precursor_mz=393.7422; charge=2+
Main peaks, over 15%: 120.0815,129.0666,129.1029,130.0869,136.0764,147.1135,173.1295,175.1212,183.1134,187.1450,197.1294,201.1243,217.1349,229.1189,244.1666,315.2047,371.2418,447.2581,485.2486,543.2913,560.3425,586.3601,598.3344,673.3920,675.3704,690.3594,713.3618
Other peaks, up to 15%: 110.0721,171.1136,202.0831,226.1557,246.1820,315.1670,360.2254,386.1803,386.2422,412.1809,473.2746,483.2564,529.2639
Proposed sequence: ISLSAPAK
Estimated probability: 0.98
Molecular formula: C35H63N9O11 | Error: +6.5 ppm | Share of listed intensity explained: 30% | Bond coverage: 6 of 7 | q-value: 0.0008 | Protein's organism: Homo sapiens | Precursor neutral mass: 785.470 Da
Peaks accounted for: {"201.1243": "b(2)", "147.1135": "y(1)", "129.1029": "y(1)-H2O", "315.2047": "y(3)", "673.3920": "y(7)", "130.0869": "y(1)-NH3", "183.1134": "b(2)-H2O", "173.1295": "a(2)", "586.3601": "y(6)", "473.2746": "y(5)", "386.2422": "y(4)"}

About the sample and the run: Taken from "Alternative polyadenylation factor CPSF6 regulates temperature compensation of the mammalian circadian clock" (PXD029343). The specimen is from Homo sapiens. The enzyme used for digestion was trypsin. Instrument and fragmentation method: Q Exactive HF, HCD.